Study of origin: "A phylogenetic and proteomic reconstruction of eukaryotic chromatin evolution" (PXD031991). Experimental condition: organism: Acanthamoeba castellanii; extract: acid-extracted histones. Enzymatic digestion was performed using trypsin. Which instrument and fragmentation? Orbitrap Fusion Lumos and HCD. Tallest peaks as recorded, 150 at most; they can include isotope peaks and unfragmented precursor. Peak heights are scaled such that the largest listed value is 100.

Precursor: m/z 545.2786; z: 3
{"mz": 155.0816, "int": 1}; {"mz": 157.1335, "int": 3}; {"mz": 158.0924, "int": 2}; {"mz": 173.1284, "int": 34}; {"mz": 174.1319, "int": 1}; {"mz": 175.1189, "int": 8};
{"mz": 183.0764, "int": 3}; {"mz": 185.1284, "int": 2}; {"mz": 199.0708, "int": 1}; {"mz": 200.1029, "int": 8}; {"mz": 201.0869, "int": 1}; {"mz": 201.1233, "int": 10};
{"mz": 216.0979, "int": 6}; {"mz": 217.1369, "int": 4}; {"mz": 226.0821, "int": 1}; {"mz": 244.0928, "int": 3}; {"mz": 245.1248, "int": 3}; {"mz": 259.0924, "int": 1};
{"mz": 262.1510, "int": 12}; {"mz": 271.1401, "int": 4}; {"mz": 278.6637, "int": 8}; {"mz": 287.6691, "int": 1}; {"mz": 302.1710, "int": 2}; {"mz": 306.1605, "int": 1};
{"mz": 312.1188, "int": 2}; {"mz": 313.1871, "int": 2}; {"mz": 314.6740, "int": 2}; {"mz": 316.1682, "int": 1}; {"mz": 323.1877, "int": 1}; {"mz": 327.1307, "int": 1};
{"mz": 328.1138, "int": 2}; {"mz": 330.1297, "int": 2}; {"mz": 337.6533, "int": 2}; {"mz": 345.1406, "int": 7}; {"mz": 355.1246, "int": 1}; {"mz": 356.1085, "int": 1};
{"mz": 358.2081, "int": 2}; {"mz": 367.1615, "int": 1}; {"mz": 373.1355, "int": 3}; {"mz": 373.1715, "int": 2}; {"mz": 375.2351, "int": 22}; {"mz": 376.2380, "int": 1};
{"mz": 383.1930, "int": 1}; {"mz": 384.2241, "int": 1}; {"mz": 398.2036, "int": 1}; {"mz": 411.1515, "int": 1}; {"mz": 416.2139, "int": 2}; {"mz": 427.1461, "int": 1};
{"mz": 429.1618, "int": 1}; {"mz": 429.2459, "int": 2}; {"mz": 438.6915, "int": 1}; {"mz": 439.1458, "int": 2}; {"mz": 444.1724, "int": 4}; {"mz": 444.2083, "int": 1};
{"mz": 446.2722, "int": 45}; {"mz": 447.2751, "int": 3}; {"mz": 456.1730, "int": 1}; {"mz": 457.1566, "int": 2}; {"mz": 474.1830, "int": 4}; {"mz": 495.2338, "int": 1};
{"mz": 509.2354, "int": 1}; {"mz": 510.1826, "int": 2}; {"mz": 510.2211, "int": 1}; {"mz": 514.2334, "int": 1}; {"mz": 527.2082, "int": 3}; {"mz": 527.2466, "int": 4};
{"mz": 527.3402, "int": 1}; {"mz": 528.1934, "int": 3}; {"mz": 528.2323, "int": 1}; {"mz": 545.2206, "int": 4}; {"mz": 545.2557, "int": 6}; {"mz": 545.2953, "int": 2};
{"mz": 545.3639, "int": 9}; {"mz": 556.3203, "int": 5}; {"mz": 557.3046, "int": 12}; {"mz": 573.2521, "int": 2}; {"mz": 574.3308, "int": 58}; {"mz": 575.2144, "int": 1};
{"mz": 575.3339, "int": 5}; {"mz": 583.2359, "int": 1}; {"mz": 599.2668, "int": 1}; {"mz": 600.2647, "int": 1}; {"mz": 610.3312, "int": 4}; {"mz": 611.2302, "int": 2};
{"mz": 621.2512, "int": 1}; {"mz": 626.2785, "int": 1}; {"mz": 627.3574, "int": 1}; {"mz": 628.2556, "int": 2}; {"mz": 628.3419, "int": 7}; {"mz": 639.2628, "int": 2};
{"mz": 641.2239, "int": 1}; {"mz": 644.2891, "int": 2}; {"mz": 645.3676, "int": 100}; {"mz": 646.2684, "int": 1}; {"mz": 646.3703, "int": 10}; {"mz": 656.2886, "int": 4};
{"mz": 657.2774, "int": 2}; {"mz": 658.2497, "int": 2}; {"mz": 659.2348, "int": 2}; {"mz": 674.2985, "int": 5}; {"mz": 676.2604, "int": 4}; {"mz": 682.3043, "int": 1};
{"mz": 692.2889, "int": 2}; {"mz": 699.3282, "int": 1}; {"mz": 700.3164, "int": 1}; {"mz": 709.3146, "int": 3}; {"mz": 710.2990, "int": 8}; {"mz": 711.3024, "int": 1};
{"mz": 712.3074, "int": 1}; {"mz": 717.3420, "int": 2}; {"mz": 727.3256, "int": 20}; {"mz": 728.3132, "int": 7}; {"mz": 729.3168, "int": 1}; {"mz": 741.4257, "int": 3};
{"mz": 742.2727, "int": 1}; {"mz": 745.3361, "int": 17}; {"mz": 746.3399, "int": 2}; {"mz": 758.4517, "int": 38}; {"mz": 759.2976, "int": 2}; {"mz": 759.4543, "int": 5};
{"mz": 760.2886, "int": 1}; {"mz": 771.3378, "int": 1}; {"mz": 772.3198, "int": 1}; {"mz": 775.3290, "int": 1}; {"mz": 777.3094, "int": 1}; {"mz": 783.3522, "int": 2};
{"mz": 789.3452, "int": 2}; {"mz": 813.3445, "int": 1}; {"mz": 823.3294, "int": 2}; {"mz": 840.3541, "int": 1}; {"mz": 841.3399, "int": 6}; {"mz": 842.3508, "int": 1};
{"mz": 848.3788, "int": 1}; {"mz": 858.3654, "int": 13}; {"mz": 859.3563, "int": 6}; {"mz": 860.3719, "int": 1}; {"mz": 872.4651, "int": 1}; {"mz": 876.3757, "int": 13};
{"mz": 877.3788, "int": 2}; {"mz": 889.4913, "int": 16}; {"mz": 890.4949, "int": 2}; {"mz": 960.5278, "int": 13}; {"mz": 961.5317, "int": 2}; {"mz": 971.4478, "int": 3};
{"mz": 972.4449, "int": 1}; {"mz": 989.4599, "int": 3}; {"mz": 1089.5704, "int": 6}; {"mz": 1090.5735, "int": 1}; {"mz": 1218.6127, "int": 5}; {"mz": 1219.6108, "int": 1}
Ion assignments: 175.1189 y1 +R, 262.1510 y2 +S, 375.2351 y3 +L, 446.2722 y4 +A, 574.3308 y5 +Q, 287.6691 y5²⁺, 645.3676 y6 +A, 323.1877 y6²⁺, 758.4517 y7 +I, 889.4913 y8 +M, 960.5278 y9 +A, 1089.5704 y10 +E, 1218.6127 y11 +E, 201.1233 b2 +TV, 302.1710 b3 +T, 416.2139 b4 +N, 674.2985 b6 +EE, 745.3361 b7 +A, 876.3757 b8 +M, 989.4599 b9 +I, 158.0924 y1-NH3, 245.1248 y2-NH3, 358.2081 y3-NH3, 429.2459 y4-NH3, 556.3203 y5-H2O, 557.3046 y5-NH3, 278.6637 y5-H2O²⁺, 627.3574 y6-H2O, 628.3419 y6-NH3, 314.6740 y6-NH3²⁺, 741.4257 y7-NH3, 872.4651 y8-NH3, 398.2036 b4-H2O, 527.2466 b5-H2O, 528.2323 b5-NH3, 656.2886 b6-H2O, 657.2774 b6-NH3, 727.3256 b7-H2O, 728.3132 b7-NH3, 858.3654 b8-H2O, 859.3563 b8-NH3, 971.4478 b9-H2O, 173.1284 a2, 717.3420 a7, 848.3788 a8, 157.1335 internal-IA-CO, 183.0764 internal-EA-H2O, 185.1284 internal-IA, 200.1029 internal-AQ, 201.0869 internal-EA, 216.0979 internal-TN, 226.0821 internal-NE-H2O, 244.0928 internal-NE, 259.0924 internal-EE, 271.1401 internal-AQA, 312.1188 internal-EEA-H2O, 313.1871 internal-IAQ, 316.1682 internal-AMI, 327.1307 internal-TNE-H2O, 330.1297 internal-EEA, 345.1406 internal-TNE, 355.1246 internal-NEE-H2O, 373.1355 internal-NEE, 384.2241 internal-IAQA, 444.1724 internal-NEEA, 444.2083 internal-VTNE, 474.1830 internal-TNEE, 174.1319 a2 iso1, 376.2380 y3 iso1, 447.2751 y4 iso1, 575.3339 y5 iso1, 646.3703 y6 iso1, 729.3168 b7-NH3 iso1, 746.3399 b7 iso1, 759.4543 y7 iso1, 877.3788 b8 iso1, 890.4949 y8 iso1, 961.5317 y9 iso1, 972.4449 b9-H2O iso1, 1090.5735 y10 iso1, 1219.6108 y11 iso1
Leading candidate: TVTNEEAMIAQALSR 99%
Mods: none
Chemical formula: C67H116N20O25S
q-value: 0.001
Protein: Uncharacterized protein (NVIE_002240, A0A060HCG6)
Location: 43-57
Precursor neutral mass: 1632.814 Da
Residues the ladder does not order: T1-V2